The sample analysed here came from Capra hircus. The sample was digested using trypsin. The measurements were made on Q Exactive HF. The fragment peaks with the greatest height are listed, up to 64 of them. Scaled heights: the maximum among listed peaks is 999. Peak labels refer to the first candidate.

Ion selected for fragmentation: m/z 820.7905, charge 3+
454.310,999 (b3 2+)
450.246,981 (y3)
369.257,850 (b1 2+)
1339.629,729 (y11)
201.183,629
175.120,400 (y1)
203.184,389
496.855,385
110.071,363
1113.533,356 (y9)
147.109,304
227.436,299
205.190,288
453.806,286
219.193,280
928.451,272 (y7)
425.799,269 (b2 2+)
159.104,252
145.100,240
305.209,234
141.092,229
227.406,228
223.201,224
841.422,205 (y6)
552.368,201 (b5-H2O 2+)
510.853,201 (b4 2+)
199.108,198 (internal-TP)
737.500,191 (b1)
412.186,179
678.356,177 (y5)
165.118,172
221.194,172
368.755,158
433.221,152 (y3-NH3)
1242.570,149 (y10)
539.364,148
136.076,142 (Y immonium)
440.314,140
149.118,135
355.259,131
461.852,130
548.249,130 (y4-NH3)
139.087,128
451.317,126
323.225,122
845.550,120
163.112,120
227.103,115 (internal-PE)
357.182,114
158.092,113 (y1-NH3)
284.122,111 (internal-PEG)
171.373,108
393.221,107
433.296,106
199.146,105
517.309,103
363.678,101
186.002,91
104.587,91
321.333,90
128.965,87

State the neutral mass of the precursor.
2459.350 Da, i.e. (m/z − 1.00728) × 3.

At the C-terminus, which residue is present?
That is arginine (R).

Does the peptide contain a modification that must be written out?
Yes. Modification list: an iTRAQ 8-plex tag on the N-terminus and an iTRAQ 8-plex tag on K1.

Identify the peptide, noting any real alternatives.
1. [iTRAQ8plex]-K[iTRAQ8plex]LGITPEGQSYLDQFR (0.99)

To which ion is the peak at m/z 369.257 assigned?
m/z 369.257 = b1 2+; the first residue (K), charge 2+.

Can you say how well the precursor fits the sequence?
The theoretical m/z is 820.7951, which gives an error of -5.6 ppm.